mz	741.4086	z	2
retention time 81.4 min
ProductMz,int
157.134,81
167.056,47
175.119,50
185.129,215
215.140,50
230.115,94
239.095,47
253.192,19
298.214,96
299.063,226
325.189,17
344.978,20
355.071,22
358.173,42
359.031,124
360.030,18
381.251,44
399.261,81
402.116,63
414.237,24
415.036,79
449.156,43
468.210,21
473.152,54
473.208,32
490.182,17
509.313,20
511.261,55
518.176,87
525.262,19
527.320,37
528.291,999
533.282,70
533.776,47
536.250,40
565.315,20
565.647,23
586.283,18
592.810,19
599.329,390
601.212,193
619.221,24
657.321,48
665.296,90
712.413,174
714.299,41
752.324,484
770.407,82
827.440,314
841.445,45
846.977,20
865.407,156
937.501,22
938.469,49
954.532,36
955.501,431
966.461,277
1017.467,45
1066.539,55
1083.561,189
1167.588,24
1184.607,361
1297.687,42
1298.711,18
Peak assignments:
175.119: y1 +R
528.291: y4 +PQQ
599.329: y5 +A
712.413: y6 +L
827.440: y7 +D
955.501: y8 +Q
1083.561: y9 +Q
1184.607: y10 +T
592.810: y10^2
1297.687: y11 +I
185.129: b2 +AL
298.214: b3 +I
399.261: b4 +T
527.320: b5 +Q
770.407: b7 +QD
954.532: b9 +LA
511.261: y4-NH3
938.469: y8-NH3
1066.539: y9-NH3
533.282: y9-H2O^2
1167.588: y10-NH3
381.251: b4-H2O
509.313: b5-H2O
937.501: b9-NH3
157.134: a2
215.140: IT internal
230.115: TQ internal
358.173: TQQ internal
Rank 1: ALITQQDLAPQQR (99%)
Elemental formula: C63H108N20O21
Precursor mass error: +1.9 ppm
Intensity explained: 62%
Species: Homo sapiens
Stretches of unproven order: A1-L2, P10-Q12

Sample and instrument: Species of origin: Homo sapiens. Recorded for this sample: strain: MDA-MB-231 parental; material: conditioned medium (secretome); treatment: normoxia (21% oxygen); time: 24 h; medium: serum-free DMEM; method: label-free. The peptide ions were fragmented by HCD.